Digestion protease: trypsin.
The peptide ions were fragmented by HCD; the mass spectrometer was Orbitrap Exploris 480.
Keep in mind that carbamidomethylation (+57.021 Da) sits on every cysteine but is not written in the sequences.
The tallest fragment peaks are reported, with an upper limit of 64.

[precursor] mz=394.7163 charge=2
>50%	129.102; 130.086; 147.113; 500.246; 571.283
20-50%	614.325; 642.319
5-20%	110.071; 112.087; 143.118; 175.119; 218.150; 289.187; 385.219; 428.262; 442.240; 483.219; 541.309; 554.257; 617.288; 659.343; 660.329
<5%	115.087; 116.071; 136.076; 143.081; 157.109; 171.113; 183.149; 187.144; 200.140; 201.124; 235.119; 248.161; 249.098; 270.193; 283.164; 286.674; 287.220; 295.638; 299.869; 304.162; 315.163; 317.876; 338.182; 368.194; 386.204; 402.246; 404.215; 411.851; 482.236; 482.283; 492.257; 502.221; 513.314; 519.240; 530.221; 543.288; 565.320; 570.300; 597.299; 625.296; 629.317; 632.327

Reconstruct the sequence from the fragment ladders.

The precursor, m/z 394.7163 with charge state 2+, has neutral mass 787.418 Da.

y series, read from the C-terminus, beginning at water plus a proton (19.018):
y1 147.113: +128.095 = K
y2 218.150: +71.037 = A
y3 289.187: +71.037 = A
y4 404.215: +115.028 = D
y5 519.240: +115.025 = D
y6 632.327: +113.087 = L/I
Whole peptide (MH+) minus the last y ion: 156.10 = R

Here is the b series, read from the N-terminus and starting from a proton (1.007):
b2 270.193: +269.186 = possibly L/I + R (order not shown)
b3 385.219: +115.026 = D
b4 500.246: +115.027 = D
b5 571.283: +71.037 = A
b6 642.319: +71.036 = A
Subtracting water and the last b ion from MH+: 128.10 = K

Assigned peptide RIDDAAK, theoretical mass 787.419 Da. Note that the steps do not separate L from I.

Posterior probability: 99%
Assigned peaks: R-17 immonium = 112.087, int AA-28 = 115.087, y1-18 = 129.102, y1-17 = 130.086, int AA = 143.081, y1 = 147.113, y2-18 = 200.140, y2-17 = 201.124, y2 = 218.150, b2 = 270.193, y3 = 289.187, b3-17 = 368.194, b3 = 385.219, precursor-17^2 = 386.204, y4 = 404.215, b4-18 = 482.236, b4-17 = 483.219, b4 = 500.246, y5 = 519.240, a5 = 543.288, b5-17 = 554.257, b5 = 571.283, a6 = 614.325, b6-17 = 625.296, y6 = 632.327, b6 = 642.319